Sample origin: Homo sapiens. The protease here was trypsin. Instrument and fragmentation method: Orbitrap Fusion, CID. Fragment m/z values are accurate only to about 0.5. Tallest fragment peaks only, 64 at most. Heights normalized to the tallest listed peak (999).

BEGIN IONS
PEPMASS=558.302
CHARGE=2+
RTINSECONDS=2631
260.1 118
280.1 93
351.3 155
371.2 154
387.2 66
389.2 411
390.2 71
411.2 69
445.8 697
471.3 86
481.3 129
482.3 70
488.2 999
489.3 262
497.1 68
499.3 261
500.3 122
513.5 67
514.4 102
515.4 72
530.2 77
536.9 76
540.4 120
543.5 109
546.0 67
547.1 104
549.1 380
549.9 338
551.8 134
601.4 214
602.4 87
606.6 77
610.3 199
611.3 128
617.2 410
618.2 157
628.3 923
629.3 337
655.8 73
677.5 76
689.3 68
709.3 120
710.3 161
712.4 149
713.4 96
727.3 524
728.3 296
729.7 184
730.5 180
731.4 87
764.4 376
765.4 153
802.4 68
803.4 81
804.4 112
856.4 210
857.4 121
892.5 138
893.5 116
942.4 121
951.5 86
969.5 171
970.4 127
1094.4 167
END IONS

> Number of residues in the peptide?
It has 10 residues.

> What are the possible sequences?
TVNALEVELQ - 99%

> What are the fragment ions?
260.1: y2
389.2: y3
390.2: y3 13C
471.3: a5 or y4-NH3
481.3: b5-H2O
488.2: y4
489.3: y4 13C
499.3: b5
549.1: precursor-H2O²⁺
610.3: b6-H2O
617.2: y5
618.2: y5 13C
628.3: b6
629.3: b6 13C
709.3: b7-H2O
710.3: b7-NH3
727.3: b7
728.3: b7 13C
856.4: b8
857.4: b8 13C
951.5: b9-H2O
969.5: b9
970.4: b9 13C

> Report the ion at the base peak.
The ion y4 accounts for m/z 488.2: the last 4 residues (VELQ), charge 1+.